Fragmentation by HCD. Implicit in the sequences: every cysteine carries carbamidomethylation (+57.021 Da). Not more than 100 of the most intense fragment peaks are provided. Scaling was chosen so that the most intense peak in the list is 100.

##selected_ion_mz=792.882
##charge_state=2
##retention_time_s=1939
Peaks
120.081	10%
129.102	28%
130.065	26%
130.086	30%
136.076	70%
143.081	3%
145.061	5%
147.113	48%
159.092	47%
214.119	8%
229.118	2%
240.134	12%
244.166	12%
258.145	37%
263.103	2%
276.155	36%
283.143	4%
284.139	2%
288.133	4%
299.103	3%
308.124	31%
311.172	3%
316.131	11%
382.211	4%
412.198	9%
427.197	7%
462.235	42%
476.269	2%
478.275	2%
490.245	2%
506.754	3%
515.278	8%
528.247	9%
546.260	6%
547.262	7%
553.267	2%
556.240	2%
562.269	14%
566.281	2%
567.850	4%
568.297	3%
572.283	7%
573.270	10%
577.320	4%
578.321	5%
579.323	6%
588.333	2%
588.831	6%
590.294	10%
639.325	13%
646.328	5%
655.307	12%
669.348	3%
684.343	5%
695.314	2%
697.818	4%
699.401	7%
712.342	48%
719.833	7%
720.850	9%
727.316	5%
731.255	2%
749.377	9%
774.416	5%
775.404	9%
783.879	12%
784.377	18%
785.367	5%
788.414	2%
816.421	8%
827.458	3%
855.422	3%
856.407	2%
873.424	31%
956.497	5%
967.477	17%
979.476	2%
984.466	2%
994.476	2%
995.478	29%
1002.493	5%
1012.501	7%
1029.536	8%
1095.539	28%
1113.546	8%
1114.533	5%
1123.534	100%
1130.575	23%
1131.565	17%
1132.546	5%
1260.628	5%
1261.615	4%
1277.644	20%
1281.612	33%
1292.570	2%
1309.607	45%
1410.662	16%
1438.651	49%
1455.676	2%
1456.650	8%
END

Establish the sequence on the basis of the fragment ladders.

Converting the precursor at m/z 792.882 (2+) to neutral mass gives 1583.749 Da.

We read the y series from the C-terminus, starting from water plus a proton (19.018):
y1 147.113: +128.095 = K
y2 276.155: +129.042 = E
y3 462.235: +186.080 = W
y4 590.294: +128.059 = Q
y6 873.424: +283.130 = a gap that fits P + W (order open)
y7 1029.536: +156.112 = R
y8 1130.575: +101.039 = T
y9 1277.644: +147.069 = F
Taking the last y ion from MH+ leaves 307.11 = a gap that fits C(+57.02) + F (order open)

From a start of one proton (1.007), the b ions read from the N-terminal end:
b2 145.061: +144.054 = a gap that fits G + S (order open)
b3 308.124: +163.063 = Y
b5 556.240: +248.116 = a gap that fits F + T (order open)
b6 712.342: +156.102 = R
b8 995.478: +283.136 = a gap that fits P + W (order open)
b9 1123.534: +128.056 = Q
b10 1309.607: +186.073 = W
b11 1438.651: +129.044 = E
From the last b ion up to MH+ less water: 128.10 = K

The steps fix <gap 144.054>YFTR<gap 283.136>QWEK, where a mass stands for residues that they leave open.

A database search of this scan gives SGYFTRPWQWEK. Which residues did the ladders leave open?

Gap 144.054 -> SG (144.053)
Gap 283.136 -> PW (283.132)
The peptide's calculated mass is 1583.752 Da.

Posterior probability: 0.99
Fragment annotation: 120.081 Imm-F; 129.102 y1-H2O; 130.086 y1-NH3; 136.076 Imm-Y; 145.061 b2; 147.113 y1; 159.092 Imm-W; 258.145 y2-H2O; 276.155 y2; 284.139 int PW; 288.133 int WE-CO; 308.124 b3; 316.131 int WE; 412.198 int PWQ; 462.235 y3; 506.754 y7-NH3^2; 528.247 a5; 553.267 b9-H2O^2; 556.240 b5; 562.269 b9^2; 568.297 int RPWQ; 572.283 y4-H2O; 573.270 y4-NH3; 590.294 y4; 639.325 y9^2; 655.307 b10^2; 684.343 a6; 695.314 b6-NH3; 712.342 b6; 719.833 b11^2; 720.850 y10^2; 727.316 int PWQWE; 783.879 p-H2O^2; 784.377 p-NH3^2; 855.422 y6-H2O; 856.407 y6-NH3; 873.424 y6; 967.477 a8; 995.478 b8; 1012.501 y7-NH3; 1029.536 y7; 1095.539 a9; 1113.546 y8-NH3; 1123.534 b9; 1130.575 y8; 1260.628 y9-NH3; 1277.644 y9; 1281.612 a10; 1309.607 b10; 1410.662 a11; 1438.651 b11